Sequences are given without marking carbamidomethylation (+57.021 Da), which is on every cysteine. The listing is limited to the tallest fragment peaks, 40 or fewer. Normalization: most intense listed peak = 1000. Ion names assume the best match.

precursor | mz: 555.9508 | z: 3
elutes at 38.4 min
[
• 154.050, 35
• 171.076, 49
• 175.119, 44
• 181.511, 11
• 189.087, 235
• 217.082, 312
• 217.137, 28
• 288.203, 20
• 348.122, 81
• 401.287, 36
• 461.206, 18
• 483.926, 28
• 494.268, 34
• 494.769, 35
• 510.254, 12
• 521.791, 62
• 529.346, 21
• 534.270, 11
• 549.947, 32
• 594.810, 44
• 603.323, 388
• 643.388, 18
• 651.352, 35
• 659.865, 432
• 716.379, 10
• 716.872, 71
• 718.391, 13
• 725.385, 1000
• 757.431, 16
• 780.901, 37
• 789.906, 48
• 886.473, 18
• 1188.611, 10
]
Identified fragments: y1 = 175.12, a2 = 189.09, b2 = 217.08, y2 = 288.20, b3 = 348.12, y3 = 401.29, b4 = 461.21, y11^3 = 483.93, y8^2 = 521.79, y4 = 529.35, p-H2O^3 = 549.95, y9-NH3^2 = 594.81, y9^2 = 603.32, y5 = 643.39, y10-NH3^2 = 651.35, y10^2 = 659.87, y11-H2O^2 = 716.38, y11-NH3^2 = 716.87, y11^2 = 725.39, y6 = 757.43, y12-H2O^2 = 780.90, y12^2 = 789.91, y7 = 886.47, y9-NH3 = 1188.61
Proposed sequence: SEMLYRENNQLIR, firm, 99%
Formula: C70H116N22O23S
Calculated mass: 1664.8304 Da
Share of listed intensity explained: 93%
Bond coverage: 12 of 12
Neutral mass: 1664.831 Da

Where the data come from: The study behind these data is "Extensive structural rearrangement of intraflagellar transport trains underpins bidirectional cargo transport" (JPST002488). The sample was sourced from Chlamydomonas reinhardtii. Sample conditions: strain: CC-4422 (dhc1b-3, mt+); genotype: dhc1b-3 temperature-sensitive dynein-2 heavy chain mutant; material: cilia; treatment: 34 °C for 10 hours, in situ DSSO cross-linking; medium: Tris-acetate-phosphate (TAP); extract: DSSO cross-linked peptides, size exclusion chromatography fraction; fraction: SEC B12. Enzymatic digestion was performed using trypsin. The mass spectrometer was Orbitrap Eclipse.